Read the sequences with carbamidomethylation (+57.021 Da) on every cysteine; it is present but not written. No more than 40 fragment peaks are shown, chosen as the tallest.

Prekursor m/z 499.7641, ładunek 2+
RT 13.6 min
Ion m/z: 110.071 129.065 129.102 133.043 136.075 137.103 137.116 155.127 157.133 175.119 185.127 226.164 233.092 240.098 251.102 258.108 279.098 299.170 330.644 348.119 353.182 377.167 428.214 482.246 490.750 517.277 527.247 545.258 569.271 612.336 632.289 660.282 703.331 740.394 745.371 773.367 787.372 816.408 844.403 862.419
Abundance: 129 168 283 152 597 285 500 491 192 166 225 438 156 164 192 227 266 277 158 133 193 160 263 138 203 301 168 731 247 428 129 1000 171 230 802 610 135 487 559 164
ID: R[Label:13C(6)15N(4)]GEFCIAK[Label:13C(6)15N(2)] [98%]
Modifications: a heavy SILAC label on R1 and a heavy SILAC label on K8 | Formula: C30[13C]12H69N7[15N]6O12S | Monoisotopic mass: 997.5134 Da | Share of listed intensity explained: 45% | Bond coverage: 4 of 7 | Protein's organism: Homo sapiens | Measured neutral mass: 997.514 Da | Residues whose order the peaks leave open: R1-E3, F4-C5
Annotated peaks: 133.04 [imm. C(cam)], 137.12 [y1-H2O], 155.13 [y1], 226.16 [y2], 330.64 [b5²⁺], 353.18 [b3], 632.29 [a5], 660.28 [b5], 745.37 [a6], 773.37 [b6], 816.41 [a7], 844.40 [b7]

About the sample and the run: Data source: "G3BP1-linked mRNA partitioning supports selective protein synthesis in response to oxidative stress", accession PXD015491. In terms of species, the sample is from Homo sapiens. The peptides come from proteins digested with trypsin. Mass spectrometer Orbitrap Fusion Lumos, fragmentation HCD.